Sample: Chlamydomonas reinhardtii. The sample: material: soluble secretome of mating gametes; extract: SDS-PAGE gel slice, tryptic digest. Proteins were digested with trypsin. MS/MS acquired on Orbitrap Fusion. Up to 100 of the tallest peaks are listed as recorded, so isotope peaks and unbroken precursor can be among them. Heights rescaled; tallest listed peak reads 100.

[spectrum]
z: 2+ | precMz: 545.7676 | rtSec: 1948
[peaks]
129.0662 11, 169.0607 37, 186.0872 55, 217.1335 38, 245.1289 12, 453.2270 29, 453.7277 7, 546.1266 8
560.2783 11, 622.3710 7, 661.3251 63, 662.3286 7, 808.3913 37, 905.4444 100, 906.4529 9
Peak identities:
ion	m/z
y4	560.2783
y5 +T	661.3251
y6 +F	808.3913
y7 +P	905.4444
y7^2+	453.2270
b2 +GQ	186.0872
b2-17	169.0607
internal PF-28	217.1335
internal PF	245.1289
y7^2+ iso1	453.7277
y5 iso1	662.3286
y7 iso1	906.4529
Candidates, best first:
1) GQPFTEQQR (prob. 0.99)
Modified residues: none; Mass error: +0.3 ppm; Bonds covered: 4 of 8; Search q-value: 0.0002; Protein match: Coproporphyrinogen III oxidase isoform CPX2 (CPX2, Q4U0V8); Protein positions: 272-280; Taxon: Chlamydomonas reinhardtii; Precursor neutral mass: 1089.521 Da